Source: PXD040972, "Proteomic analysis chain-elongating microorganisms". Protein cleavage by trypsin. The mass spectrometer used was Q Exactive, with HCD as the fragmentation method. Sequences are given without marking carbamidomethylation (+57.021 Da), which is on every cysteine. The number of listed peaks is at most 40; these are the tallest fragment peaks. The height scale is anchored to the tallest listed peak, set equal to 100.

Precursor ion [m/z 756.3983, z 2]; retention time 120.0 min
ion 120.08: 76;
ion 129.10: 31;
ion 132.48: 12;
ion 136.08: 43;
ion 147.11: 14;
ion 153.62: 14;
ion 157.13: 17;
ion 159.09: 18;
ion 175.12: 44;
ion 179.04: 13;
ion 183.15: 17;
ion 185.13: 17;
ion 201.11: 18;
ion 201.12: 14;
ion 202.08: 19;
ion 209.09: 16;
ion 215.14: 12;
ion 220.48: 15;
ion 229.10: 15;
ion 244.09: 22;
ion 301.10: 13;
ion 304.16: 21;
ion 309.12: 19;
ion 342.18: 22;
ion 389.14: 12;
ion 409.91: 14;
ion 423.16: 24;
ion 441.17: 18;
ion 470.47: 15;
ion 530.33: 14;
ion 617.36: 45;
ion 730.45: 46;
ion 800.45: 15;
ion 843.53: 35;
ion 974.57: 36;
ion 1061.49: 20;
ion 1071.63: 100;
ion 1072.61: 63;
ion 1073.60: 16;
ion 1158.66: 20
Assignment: [Gln->pyro-Glu]-QGANSPMLLSLLER 0.99
PTMs: cyclisation to pyroglutamate on the N-terminus; Intensity explained: 42%; Cleavages seen: 9 of 13; Neutral mass: 1510.782 Da
Fragment annotation:
* 1071.63 = y(9)+
* 730.45 = y(6)+
* 617.36 = y(5)+
* 175.12 = y(1)+
* 974.57 = y(8)+
* 843.53 = y(7)+
* 423.16 = b(5)-H2O+
* 342.18 = internal PML
* 304.16 = y(2)+
* 1158.66 = y(10)+
* 441.17 = b(5)+
* 530.33 = y(4)+